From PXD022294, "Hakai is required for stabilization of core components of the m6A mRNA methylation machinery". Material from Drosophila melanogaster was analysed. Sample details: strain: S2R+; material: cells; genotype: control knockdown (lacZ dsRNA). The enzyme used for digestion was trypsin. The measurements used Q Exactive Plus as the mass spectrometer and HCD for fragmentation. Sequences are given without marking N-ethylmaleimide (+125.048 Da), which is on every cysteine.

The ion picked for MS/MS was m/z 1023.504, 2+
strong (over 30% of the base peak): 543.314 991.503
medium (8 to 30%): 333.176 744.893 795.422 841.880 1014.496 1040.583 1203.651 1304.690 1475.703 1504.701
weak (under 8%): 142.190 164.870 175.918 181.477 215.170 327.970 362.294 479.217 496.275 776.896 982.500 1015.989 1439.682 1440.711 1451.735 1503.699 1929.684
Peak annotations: {"y3 +GEK": 333.176, "y5 +PL": 543.314, "y10": 1040.583, "y11 +Y": 1203.651, "y12 +T": 1304.690, "y13 +M[Oxidation]": 1451.735, "y14^2 +T": 776.896, "b14": 1503.699, "y14-64^2": 744.893, "a14": 1475.703, "precursor-64^2": 991.503, "precursor-18^2": 1014.496, "b14 isotope": 1504.701}
Peptide: GAYTTTM[Oxidation]TYGGQRVPLGEK (confidence 0.90)
Cleavages seen: 7 of 18; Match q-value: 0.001; Protein's organism: Drosophila melanogaster